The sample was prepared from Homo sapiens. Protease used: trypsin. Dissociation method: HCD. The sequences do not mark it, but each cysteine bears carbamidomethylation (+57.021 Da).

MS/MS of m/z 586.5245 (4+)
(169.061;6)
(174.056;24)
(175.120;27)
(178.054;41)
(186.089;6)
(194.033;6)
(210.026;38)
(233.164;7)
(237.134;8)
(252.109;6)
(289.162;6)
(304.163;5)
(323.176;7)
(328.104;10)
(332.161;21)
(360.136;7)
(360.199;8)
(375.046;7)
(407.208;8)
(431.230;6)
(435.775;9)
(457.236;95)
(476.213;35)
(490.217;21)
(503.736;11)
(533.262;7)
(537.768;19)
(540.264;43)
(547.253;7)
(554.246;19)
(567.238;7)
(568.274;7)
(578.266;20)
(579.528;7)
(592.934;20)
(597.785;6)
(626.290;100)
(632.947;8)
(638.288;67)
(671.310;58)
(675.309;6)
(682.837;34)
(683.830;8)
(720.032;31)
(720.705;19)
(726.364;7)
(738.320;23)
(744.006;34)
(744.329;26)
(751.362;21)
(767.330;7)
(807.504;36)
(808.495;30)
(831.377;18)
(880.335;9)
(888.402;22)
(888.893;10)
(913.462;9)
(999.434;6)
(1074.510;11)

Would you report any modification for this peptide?
Yes, it is modified: dioxidation on W2.

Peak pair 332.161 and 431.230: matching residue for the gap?
The residue mass of valine (V) is 99.068, which matches the gap of 99.069.

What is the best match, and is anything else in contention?
IW[+31.9898]VHNCHIGDAFSEEANRR (confidence 85%)

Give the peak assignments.
175.120 (y1 +R) | 323.176 (y5(2+)) | 540.264 (y9(2+)) | 597.785 (y10(2+) +D) | 626.290 (y11(2+) +G) | 682.837 (y12(2+) +I) | 751.362 (y13(2+) +H) | 831.377 (y14(2+) +C) | 888.402 (y15(2+) +N) | 638.288 (y16(3+) +H) | 671.310 (y17(3+) +V) | 503.736 (y17(4+)) | 744.006 (y18(3+) +W[+31.9898]) | 332.161 (b2 +IW[+31.9898]) | 431.230 (b3 +V) | 490.217 (b7(2+)) | 1074.510 (b8-H2O) | 304.163 (a2) | 186.089 (internal AN) | 237.134 (internal VH) | 252.109 (internal HN)